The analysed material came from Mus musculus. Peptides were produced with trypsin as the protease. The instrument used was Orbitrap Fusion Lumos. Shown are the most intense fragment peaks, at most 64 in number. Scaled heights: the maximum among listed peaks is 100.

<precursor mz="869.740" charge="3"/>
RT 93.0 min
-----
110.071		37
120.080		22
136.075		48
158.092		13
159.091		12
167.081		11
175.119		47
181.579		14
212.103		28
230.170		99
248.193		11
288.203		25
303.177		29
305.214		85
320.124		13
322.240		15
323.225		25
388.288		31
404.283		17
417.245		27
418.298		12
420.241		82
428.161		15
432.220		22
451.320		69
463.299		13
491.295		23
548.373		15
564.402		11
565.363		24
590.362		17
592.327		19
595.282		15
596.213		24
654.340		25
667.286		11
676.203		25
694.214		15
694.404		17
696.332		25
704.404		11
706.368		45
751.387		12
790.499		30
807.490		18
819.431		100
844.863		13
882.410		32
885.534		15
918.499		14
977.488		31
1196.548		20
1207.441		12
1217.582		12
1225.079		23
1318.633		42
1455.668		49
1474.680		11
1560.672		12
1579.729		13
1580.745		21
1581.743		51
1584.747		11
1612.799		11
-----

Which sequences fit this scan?
(tmtpro)-WVNDVEDSYGQQWTYEQR [very strong, 99%]

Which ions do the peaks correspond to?
175.12,y1
303.18,y2
432.22,y3
595.28,y4
696.33,y5
882.41,y6
1560.67,y12
491.30,b1
590.36,b2
704.40,b3
819.43,b4
918.50,b5
158.09,y1-NH3
1579.73,b11-H2O
463.30,a1
136.08,Y immonium
159.09,W immonium
305.21,tag ion
1580.75,b11-H2O isotope

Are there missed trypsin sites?
None present.